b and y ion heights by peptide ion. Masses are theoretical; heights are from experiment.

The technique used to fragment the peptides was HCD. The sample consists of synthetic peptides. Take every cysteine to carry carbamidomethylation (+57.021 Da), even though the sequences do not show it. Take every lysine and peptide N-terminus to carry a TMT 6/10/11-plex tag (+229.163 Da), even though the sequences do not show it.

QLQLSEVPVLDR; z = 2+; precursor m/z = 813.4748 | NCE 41
• 175.119 | 100 y1
• 290.146 | 8 y2
• 358.229 | 90 b1
• 403.230 | 8 y3
• 471.313 | 38 b2
• 502.298 | 2 y4
• 599.371 | 79 b3
• 698.420 | 28 y6
• 712.456 | 22 b4
• 827.462 | 5 y7
• 914.494 | 17 y8
• 928.530 | 47 b6
• 1027.599 | 31 b7
• 1155.637 | 11 y10
• 1223.720 | 1 b9
• 1268.721 | 18 y11

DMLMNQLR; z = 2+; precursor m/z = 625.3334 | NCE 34
• 175.119 | 100 y1
• 288.203 | 13 y2
• 345.197 | 69 b1
• 416.262 | 7 y3
• 476.238 | 42 b2
• 530.305 | 12 y4
• 589.322 | 99 b3
• 661.345 | 26 y5
• 720.362 | 72 b4
• 774.429 | 26 y6
• 834.405 | 47 b5
• 905.470 | 71 y7
• 962.464 | 65 b6
• 1075.548 | 24 b7

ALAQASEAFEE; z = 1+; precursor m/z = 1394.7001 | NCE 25
• 301.207 | 13 b1
• 414.291 | 27 b2
• 424.171 | 1 y3
• 485.328 | 33 b3
• 613.387 | 65 b4
• 624.251 | 1 y5
• 684.424 | 77 b5
• 771.456 | 38 b6
• 782.320 | 1 y7
• 900.499 | 86 b7
• 910.379 | 4 y8
• 971.536 | 100 b8
• 981.416 | 3 y9
• 1094.500 | 3 y10
• 1118.604 | 69 b9
• 1247.647 | 61 b10

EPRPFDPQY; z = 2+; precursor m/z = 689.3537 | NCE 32
• 359.213 | 11 b1
• 407.193 | 7 y3
• 428.748 | 1 b5++
• 486.261 | 100 b6++
• 534.787 | 1 b7++
• 598.817 | 5 b8++
• 612.367 | 1 b3
• 971.515 | 6 b6
• 1019.495 | 6 y8